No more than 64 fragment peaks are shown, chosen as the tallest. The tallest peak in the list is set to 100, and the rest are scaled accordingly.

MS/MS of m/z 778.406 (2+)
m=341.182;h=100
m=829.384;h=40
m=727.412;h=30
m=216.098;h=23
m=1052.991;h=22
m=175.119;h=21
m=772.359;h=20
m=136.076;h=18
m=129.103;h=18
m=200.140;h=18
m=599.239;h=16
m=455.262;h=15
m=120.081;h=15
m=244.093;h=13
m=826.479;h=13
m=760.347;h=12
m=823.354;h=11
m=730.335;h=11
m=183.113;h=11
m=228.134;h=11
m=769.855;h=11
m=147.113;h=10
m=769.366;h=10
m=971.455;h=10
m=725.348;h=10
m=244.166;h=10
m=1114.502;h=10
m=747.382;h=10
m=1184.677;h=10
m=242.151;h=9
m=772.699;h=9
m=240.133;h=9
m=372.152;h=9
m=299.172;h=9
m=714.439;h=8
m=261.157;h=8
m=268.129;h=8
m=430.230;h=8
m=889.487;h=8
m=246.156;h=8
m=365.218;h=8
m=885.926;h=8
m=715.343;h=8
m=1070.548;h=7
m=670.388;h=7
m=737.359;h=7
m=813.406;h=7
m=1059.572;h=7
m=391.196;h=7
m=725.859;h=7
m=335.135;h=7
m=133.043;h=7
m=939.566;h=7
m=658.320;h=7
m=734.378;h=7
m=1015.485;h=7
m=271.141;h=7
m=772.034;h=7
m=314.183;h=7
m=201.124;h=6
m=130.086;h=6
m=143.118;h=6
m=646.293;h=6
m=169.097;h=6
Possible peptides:
#1 [+57.0215]-DAQSSALVGPNVVNK (prob. 70%)
#2 D[+57.0215]AQSSALVGPNVVNK (prob. 5%)
#3 another sequence or form (prob. 25%)
Precursor neutral mass: 1554.797 Da
Peak labels, assuming the first:
147.113 → y1 +K
261.157 → y2 +N
670.388 → y6
727.412 → y7 +G
826.479 → y8 +V
939.566 → y9 +L
244.093 → b2 +[+57.0215]-DA
372.152 → b3 +Q
730.335 → b7
129.103 → y1-H2O
130.086 → y1-NH3
599.239 → b6-H2O
216.098 → a2

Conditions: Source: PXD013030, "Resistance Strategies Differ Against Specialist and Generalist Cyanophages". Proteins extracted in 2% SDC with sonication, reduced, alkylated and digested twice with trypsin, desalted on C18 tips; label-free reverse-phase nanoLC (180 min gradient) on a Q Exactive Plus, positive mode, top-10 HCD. Experimental condition: organism: Synechococcus; treatment: cyanophage infection. The protease here was trypsin. These are HCD spectra.